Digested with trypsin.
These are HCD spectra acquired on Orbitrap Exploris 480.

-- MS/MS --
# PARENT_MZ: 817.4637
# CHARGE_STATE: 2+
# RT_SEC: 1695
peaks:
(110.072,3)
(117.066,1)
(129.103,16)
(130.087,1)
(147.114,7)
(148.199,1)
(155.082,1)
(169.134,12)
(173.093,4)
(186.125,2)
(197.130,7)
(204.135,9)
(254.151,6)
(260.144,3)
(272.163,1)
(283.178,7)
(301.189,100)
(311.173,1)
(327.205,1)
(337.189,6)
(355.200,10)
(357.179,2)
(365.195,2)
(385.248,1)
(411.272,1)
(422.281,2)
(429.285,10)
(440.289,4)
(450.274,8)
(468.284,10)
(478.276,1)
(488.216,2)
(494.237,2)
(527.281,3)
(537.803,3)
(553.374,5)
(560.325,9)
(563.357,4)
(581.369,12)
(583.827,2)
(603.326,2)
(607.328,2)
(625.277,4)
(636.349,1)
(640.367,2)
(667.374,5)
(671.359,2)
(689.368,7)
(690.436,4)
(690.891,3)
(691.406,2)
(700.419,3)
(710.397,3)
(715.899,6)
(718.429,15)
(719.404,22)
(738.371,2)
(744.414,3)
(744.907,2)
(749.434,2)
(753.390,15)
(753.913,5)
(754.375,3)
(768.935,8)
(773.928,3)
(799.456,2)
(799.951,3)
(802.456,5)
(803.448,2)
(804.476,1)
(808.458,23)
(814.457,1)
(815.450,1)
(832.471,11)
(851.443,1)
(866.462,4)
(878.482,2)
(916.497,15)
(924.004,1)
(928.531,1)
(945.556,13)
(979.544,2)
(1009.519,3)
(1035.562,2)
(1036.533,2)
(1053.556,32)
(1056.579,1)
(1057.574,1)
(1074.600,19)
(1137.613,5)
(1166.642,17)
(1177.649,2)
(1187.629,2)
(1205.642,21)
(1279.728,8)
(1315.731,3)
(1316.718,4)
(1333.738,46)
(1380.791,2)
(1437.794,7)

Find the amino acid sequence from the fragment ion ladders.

The precursor's neutral mass is 1632.913 Da, given m/z 817.4637 and charge 2+.

The y ladder begins at 19.018 (water plus a proton) and is read from the C-terminus:
y1 147.114: +128.096 = K
y2 204.135: +57.021 = G
y3 301.189: +97.054 = P
y4 429.285: +128.096 = K
y5 560.325: +131.040 = M
y6 689.368: +129.043 = E
y7 802.456: +113.088 = L/I
y8 916.497: +114.041 = N
y9 1053.556: +137.059 = H
y10 1166.642: +113.086 = L/I
y11 1279.728: +113.086 = L/I
y13 1437.794: +158.066 = a gap that fits A + S, or G + T (order open)
Subtract the last y ion from the whole peptide (MH+): 196.13 = a gap that fits P + V (order open)

The b-ion series, read from the N-terminus, with a start of 1.007 (one proton):
b2 197.130: +196.123 = a gap that fits P + V (order open)
b3 254.151: +57.021 = G
b4 355.200: +101.049 = T
b5 468.284: +113.084 = L/I
b6 581.369: +113.085 = L/I
b7 718.429: +137.060 = H
b8 832.471: +114.042 = N
b9 945.556: +113.085 = L/I
b10 1074.600: +129.044 = E
b11 1205.642: +131.042 = M
b12 1333.738: +128.096 = K
Gap between the last b ion and the whole peptide (MH+, less water): 282.17 = an unresolved gap

Sequence with mass gaps: <196.123>GTLLHNLEMKPGK. L is written for L/I.

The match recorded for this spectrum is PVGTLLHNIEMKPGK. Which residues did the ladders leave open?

The gap of 196.123 is PV, calculated 196.121.
Its calculated mass is 1632.902 Da, and the precursor gives 1632.913.

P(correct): 0.99
Annotated peaks: 110.072 immonium H, 129.103 y1-H2O, 130.087 y1-NH3, 147.114 y1, 155.082 int PG, 169.134 a2, 186.125 y2-H2O, 197.130 b2, 204.135 y2, 254.151 b3, 260.144 int MK, 272.163 int GTL, 283.178 y3-H2O, 301.189 y3, 327.205 a4, 337.189 b4-H2O, 355.200 b4, 357.179 int NIE, 365.195 int LHN, 385.248 int GTLL, 411.272 y4-H2O, 429.285 y4, 440.289 a5, 450.274 b5-H2O, 468.284 b5, 488.216 int NIEM, 494.237 int HNIE, 527.281 y9++, 537.803 b10++, 553.374 a6, 560.325 y5, 563.357 b6-H2O, 581.369 b6, 583.827 y10++, 603.326 b11++, 640.367 y11++, 667.374 b12++, 671.359 y6-H2O, 689.368 y6, 690.436 a7, 690.891 y12++, 700.419 b7-H2O, 710.397 y13-H2O++, 715.899 b13++, 718.429 b7, 719.404 y13++, 744.414 b14++, 768.935 y14++, 802.456 y7, 804.476 a8, 808.458 precursor-H2O++, 814.457 b8-H2O, 815.450 b8-NH3, 832.471 b8, 916.497 y8, 928.531 b9-NH3, 945.556 b9, 1036.533 y9-NH3, 1053.556 y9, 1057.574 b10-NH3, 1074.600 b10, 1166.642 y10, 1177.649 a11, 1187.629 b11-H2O, 1205.642 b11, 1279.728 y11, 1315.731 b12-H2O, 1316.718 b12-NH3, 1333.738 b12, 1437.794 y13